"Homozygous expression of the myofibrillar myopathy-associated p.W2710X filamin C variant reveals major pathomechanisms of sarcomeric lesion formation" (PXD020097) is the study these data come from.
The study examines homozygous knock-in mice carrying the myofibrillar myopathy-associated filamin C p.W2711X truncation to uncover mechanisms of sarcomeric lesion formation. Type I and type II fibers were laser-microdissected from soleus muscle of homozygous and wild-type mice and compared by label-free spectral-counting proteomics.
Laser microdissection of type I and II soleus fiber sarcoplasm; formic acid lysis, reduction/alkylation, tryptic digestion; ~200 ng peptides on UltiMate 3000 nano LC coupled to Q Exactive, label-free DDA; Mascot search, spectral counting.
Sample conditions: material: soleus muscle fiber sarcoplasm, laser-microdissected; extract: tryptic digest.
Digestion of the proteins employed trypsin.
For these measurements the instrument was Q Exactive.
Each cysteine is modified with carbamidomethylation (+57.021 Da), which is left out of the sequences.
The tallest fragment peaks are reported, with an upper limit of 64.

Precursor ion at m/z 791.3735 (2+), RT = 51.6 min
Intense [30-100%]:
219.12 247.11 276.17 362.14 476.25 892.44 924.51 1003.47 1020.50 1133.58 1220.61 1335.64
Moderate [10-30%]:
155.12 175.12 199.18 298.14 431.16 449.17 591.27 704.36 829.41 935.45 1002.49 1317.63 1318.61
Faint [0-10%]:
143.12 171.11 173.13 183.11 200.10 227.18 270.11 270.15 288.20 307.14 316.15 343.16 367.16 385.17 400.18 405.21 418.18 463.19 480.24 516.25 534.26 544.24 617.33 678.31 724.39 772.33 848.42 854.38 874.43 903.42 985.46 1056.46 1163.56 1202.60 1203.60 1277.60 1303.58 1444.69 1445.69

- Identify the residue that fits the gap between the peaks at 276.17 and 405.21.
  The spacing of 129.04 matches glutamate (E), whose residue mass is 129.04.

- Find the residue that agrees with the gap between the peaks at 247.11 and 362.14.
  Peak-to-peak difference 115.03; matches aspartate (D), residue mass 115.03.

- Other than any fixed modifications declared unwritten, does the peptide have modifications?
  Yep: oxidation on M1.

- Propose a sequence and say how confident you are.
  M[Oxidation]VDSLQTSLDAETR 0.99

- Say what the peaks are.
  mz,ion
175.12,y_1
183.11,b_2-CH4SO
219.12,a_2
247.11,b_2
276.17,y_2
298.14,b_3-CH4SO
316.15,DSL internal
362.14,b_3
385.17,b_4-CH4SO
405.21,y_3
431.16,b_4-H2O
449.17,b_4
476.25,y_4
544.24,b_5-H2O
591.27,y_5
704.36,y_6
874.43,y_8-H2O
892.44,y_8
1002.49,y_9-H2O
1003.47,y_9-NH3
1020.50,y_9
1133.58,y_10
1202.60,y_11-H2O
1203.60,y_11-NH3
1220.61,y_11
1317.63,y_12-H2O
1318.61,y_12-NH3
1335.64,y_12

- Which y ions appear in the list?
  y1, y2, y3, y4, y5, y6, y8, y9, y10, y11 and y12.

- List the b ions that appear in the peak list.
  b2, b3 and b4.

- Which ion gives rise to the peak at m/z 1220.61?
  The signal at m/z 1220.61 is annotated y_11: the last 11 residues (SLQTSLDAETR), charge 1+.

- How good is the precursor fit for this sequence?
  The theoretical m/z is 791.3749, which gives an error of -1.7 ppm.